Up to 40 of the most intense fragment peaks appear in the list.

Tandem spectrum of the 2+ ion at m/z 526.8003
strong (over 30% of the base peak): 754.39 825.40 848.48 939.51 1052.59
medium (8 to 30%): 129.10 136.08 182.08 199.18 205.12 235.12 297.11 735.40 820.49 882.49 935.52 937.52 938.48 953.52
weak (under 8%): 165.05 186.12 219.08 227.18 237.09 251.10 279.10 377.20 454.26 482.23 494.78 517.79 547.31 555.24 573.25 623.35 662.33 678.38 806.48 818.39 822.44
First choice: IGKMRYVSV
Estimated confidence: 99%
Could also be: none found
Modified residues: none
Elemental formula: C47H81N13O12S
Theoretical neutral mass: 1051.5848 Da
Intensity explained: 60%
Bond coverage: 6 of 8
Precursor neutral mass: 1051.586 Da
Residues the ladder does not order: R5-V7
Annotated peaks:
136.08,imm Y
205.12,y2
517.79,prec-H2O++
623.35,y5
754.39,y6
820.49,a7
848.48,b7
882.49,y7
935.52,b8
939.51,y8
1052.59,prec

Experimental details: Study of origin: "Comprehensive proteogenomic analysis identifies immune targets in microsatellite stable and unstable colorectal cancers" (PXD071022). The sample originates from Homo sapiens. The sample: material: primary tumor tissue (colon); clinical group: colorectal adenocarcinoma; extract: HLA class I peptides (W6/32 immunoprecipitation). Note that the peptides were measured with no protease digestion. What were the spectra measured on? Orbitrap Ascend.